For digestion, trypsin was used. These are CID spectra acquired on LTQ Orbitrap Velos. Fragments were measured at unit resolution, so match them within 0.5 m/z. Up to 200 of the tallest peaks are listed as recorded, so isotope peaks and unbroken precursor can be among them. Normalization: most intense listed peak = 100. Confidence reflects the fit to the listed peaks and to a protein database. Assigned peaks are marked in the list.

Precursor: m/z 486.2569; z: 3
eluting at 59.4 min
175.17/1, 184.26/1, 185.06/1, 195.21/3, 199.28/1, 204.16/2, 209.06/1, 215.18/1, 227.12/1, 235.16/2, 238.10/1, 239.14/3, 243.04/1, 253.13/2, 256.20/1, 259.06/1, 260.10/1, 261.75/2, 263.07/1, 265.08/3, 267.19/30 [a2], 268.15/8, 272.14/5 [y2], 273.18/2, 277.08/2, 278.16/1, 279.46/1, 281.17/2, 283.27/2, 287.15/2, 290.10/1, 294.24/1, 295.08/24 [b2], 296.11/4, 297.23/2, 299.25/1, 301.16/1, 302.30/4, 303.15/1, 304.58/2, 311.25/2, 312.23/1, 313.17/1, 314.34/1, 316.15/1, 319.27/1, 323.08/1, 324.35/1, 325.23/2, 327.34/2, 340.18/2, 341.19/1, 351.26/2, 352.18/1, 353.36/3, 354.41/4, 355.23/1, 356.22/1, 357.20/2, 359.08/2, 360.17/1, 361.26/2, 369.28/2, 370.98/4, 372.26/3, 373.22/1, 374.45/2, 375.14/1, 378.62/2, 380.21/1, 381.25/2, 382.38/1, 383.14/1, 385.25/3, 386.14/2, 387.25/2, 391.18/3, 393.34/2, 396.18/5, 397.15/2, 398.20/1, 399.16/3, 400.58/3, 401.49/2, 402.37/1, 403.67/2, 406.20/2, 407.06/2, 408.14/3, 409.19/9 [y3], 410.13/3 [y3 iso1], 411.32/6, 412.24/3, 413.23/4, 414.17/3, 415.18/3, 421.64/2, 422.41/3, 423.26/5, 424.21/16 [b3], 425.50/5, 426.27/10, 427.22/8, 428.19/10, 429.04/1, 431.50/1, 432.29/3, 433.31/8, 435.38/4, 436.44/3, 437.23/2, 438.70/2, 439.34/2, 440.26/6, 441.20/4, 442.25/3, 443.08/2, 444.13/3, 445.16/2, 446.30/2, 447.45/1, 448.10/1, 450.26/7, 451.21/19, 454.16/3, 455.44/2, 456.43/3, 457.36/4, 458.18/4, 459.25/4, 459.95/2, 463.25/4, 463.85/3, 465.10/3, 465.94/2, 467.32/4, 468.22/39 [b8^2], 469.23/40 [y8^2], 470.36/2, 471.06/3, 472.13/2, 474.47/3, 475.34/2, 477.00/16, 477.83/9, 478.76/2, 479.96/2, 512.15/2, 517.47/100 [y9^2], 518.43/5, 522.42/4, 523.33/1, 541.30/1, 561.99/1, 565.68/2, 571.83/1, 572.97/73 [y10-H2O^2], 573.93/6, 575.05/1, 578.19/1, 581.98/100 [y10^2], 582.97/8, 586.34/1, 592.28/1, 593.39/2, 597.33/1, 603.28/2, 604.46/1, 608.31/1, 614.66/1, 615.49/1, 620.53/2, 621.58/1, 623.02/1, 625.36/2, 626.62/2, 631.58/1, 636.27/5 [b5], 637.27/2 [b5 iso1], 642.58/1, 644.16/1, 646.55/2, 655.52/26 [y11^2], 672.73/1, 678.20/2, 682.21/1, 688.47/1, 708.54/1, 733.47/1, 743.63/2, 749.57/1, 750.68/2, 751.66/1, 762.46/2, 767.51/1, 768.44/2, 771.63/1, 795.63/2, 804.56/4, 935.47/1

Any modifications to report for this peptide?
No.

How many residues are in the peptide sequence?
Residues: 12.

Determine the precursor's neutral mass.
1455.749 Da, obtained as 3 × (m/z − 1.00728).

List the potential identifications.
FFEPDLSVLHPR - very strong

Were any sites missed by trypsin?
It has none.

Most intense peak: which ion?
mz=517.47; ion=y9^2; description=the last 9 residues (PDLSVLHPR), charge 2+